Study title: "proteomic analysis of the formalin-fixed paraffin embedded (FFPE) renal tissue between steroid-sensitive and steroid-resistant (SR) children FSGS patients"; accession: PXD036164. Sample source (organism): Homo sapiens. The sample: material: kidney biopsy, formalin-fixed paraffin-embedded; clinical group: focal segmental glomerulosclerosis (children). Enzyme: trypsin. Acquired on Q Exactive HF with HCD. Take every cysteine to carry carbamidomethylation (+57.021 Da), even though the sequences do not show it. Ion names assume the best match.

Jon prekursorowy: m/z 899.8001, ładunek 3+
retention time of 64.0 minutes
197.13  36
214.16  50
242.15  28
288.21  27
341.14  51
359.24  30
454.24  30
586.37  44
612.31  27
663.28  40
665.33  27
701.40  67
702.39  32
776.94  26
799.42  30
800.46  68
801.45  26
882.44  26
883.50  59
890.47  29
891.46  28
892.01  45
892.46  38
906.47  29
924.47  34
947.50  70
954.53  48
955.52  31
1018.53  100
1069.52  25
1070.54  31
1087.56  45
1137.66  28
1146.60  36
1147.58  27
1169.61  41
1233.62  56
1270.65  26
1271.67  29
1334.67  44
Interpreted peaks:
m/z 288.21: y2 +LR
m/z 359.24: y3 +A
m/z 586.37: y5 +NL
m/z 701.40: y6 +D
m/z 800.46: y7 +V
m/z 947.50: y8 +M[Oxidation]
m/z 1018.53: y9 +A
m/z 1146.60: y10 +Q
m/z 1233.62: y11 +S
m/z 1334.67: y12 +T
m/z 242.15: b2 +QL
m/z 924.47: b9
m/z 1087.56: b10 +Y
m/z 906.47: b9-18
m/z 1069.52: b10-18
m/z 214.16: a2
m/z 341.14: internal PQD
Likeliest peptide: QLPQDLGTAYYLTSQAM[Oxidation]VDNLALR [high, 99%]
Modified residues: oxidation on M17
Molecular formula: C118H189N31O39S
Theoretical neutral mass: 2696.3480 Da
Share of listed intensity explained: 51%
Cleavages seen: 13 of 23
Source protein: Enoyl-CoA hydratase domain-containing protein 3, mitochondrial (ECHDC3, Q96DC8)
Residues: 258-281
Species: Homo sapiens